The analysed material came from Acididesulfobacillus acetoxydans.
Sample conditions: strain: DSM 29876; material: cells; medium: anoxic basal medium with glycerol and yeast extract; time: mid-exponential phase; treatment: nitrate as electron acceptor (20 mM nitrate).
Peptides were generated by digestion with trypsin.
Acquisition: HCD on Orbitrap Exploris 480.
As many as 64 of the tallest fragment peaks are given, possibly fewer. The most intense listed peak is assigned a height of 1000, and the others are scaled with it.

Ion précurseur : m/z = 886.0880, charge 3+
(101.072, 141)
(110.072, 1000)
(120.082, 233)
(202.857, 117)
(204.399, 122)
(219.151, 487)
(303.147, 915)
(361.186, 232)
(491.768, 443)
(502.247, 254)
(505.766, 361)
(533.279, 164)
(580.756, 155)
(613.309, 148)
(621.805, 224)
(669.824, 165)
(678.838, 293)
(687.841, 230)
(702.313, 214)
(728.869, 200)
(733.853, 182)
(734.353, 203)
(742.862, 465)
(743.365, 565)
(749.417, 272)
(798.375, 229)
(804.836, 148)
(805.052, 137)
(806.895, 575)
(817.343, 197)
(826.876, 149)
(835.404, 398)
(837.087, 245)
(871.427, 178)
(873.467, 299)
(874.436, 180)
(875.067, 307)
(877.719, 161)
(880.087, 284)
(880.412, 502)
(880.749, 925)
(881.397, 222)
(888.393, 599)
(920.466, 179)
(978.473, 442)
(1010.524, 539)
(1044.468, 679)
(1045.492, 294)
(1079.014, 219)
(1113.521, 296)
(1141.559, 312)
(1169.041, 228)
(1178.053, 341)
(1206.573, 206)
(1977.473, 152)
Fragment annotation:
303.147: y2
502.247: y4
702.313: y6
817.343: y7
888.393: y8
1044.468: y10
361.186: b3
873.467: b7
1010.524: b8
505.766: b8++
1141.559: b9
621.805: b10++
678.838: b11++
742.862: b12++
806.895: b13++
835.404: b14++
920.466: b16++
1113.521: b20++
613.309: b10-NH3++
669.824: b11-H2O++
733.853: b12-H2O++
734.353: b12-NH3++
798.375: b13-NH3++
826.876: b14-NH3++
1169.041: b21-NH3++
219.151: a2
880.087: p-H2O+++
880.412: p-NH3+++
101.072: imm Q
110.072: imm H
120.082: imm F
743.365: b12++ isotope
880.749: p-NH3+++ isotope
Peptide: FVNLDRQHMTNQQGVADAEAQHF
Probability: 99%
PTMs: none; Chemical formula: C113H170N36O37S; Intensity explained: 72%; Bond coverage: 15 of 22; Protein match: Replicative DNA helicase (DEACI_0411, A0A8S0VVM0); Location: 434-456